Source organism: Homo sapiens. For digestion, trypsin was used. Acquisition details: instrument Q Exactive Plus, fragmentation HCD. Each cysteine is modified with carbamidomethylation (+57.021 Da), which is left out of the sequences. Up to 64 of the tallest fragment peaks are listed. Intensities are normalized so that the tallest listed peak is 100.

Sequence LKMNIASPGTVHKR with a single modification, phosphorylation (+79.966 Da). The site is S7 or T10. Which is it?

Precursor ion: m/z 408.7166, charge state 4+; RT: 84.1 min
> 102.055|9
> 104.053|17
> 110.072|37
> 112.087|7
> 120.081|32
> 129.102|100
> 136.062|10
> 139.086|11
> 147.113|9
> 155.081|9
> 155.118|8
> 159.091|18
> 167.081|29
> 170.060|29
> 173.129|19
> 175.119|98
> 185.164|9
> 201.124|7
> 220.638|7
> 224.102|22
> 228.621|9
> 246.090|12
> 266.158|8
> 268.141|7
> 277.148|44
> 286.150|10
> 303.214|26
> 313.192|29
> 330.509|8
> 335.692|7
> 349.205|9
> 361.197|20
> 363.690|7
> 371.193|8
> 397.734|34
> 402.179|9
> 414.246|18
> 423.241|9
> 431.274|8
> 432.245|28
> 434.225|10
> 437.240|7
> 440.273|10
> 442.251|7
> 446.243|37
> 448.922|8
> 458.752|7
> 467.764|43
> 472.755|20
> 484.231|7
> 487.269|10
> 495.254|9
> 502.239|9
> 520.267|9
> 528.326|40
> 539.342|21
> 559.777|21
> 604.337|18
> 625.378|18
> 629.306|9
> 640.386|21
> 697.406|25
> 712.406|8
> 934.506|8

Answer: S7 (LKMNIAS[Phospho]PGTVHKR). Localization to S7 is in line with y7 2+ at 397.734, y5 at 640.386 and y6 at 697.406; localization to T10 is not.

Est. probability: 99%
Fragment ions:
| m/z | ion |
|---|---|
| 175.119 | y1 |
| 303.214 | y2 |
| 440.273 | y3 |
| 220.638 | y3 2+ |
| 539.342 | y4 |
| 640.386 | y5 |
| 697.406 | y6 |
| 349.205 | y6 2+ |
| 397.734 | y7 2+ |
| 487.269 | b4 |
| 423.241 | y3-NH3 |
| 432.245 | y8-H3PO4 2+ |
| 934.506 | y9-H3PO4 |
| 467.764 | y9-H3PO4 2+ |
| 104.053 | imm. M |
| 110.072 | imm. H |
| 112.087 | imm. R-NH3 |